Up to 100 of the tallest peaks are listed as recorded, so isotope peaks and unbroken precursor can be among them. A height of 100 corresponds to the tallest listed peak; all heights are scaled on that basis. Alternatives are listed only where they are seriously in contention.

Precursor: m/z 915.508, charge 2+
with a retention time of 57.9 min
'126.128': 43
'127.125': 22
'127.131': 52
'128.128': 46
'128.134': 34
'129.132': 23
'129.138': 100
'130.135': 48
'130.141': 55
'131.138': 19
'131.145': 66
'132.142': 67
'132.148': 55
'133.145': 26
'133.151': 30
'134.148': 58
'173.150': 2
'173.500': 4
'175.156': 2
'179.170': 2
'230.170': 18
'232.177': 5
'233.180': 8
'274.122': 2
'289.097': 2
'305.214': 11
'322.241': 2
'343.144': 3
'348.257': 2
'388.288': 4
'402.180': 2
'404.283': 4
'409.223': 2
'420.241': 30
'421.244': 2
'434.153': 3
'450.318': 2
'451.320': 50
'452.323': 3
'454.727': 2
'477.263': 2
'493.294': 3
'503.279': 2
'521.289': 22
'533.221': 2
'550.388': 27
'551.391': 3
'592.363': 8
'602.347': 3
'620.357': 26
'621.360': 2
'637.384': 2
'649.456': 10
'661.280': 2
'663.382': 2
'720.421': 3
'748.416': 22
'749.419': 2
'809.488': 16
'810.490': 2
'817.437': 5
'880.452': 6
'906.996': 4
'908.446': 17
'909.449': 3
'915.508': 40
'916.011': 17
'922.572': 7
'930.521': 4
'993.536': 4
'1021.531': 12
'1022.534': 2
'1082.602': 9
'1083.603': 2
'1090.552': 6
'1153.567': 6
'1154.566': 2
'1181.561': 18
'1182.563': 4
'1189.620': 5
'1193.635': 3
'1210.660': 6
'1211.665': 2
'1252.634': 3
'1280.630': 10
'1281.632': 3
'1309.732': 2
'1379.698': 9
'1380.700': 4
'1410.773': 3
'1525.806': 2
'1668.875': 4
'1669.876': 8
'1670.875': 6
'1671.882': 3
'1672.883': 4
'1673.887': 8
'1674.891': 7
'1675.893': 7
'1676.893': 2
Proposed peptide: [+304.2071]-DTVQC[+57.0215]LC[+57.0215]VVK[+304.2071]
Match confidence: 0.99
Modifications: a TMTpro tag on the N-terminus, carbamidomethylation on C5, carbamidomethylation on C7 and a TMTpro tag on K10; Chemical formula: C66[13C]14H138N16[15N]4O23S2; Theoretical neutral mass: 1829.0036 Da; Backbone bonds with an ion: 9 of 9; Residues whose order the peaks leave open: none
Labelled peaks: reporter (126.128), reporter (127.125), reporter (127.131), reporter (128.128), reporter (128.134), reporter (129.132), reporter (129.138), reporter (130.135), reporter (130.141), reporter (131.138), reporter (131.145), reporter (132.142), reporter (132.148), reporter (133.145), reporter (133.151), reporter (134.148), internal C[+57.0215]L (274.122), internal QC[+57.0215] (289.097), cleaved tag (305.214), internal QC[+57.0215]L (402.180), b1 (420.241), b1+i (421.244), internal C[+57.0215]LC[+57.0215] (434.153), y1 (451.320), y1+i (452.323), a2 (493.294), b2-H2O (503.279), b2 (521.289), internal C[+57.0215]LC[+57.0215]V (533.221), y2 (550.388), y2+i (551.391), a3 (592.363), b3-H2O (602.347), b3 (620.357), b3+i (621.360), y3 (649.456), a4 (720.421), b4 (748.416), b4+i (749.419), y4 (809.488), y4+i (810.490), a5 (880.452), p-NH3(2+) (906.996), b5 (908.446), b5+i (909.449), p(2+) (915.508), p(2+)+i (916.011), y5 (922.572), a6 (993.536), b6 (1021.531), b6+i (1022.534), y6 (1082.602), y6+i (1083.603), a7 (1153.567), a7+i (1154.566), b7 (1181.561), b7+i (1182.563), y7-NH3 (1193.635), y7 (1210.660), y7+i (1211.665), a8 (1252.634), b8 (1280.630), b8+i (1281.632), y8 (1309.732), b9 (1379.698), b9+i (1380.700), y9 (1410.773)

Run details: The sample comes from Rattus norvegicus. Sample conditions: material: whole brain. Proteolysis: trypsin. Acquired on Orbitrap Fusion with HCD.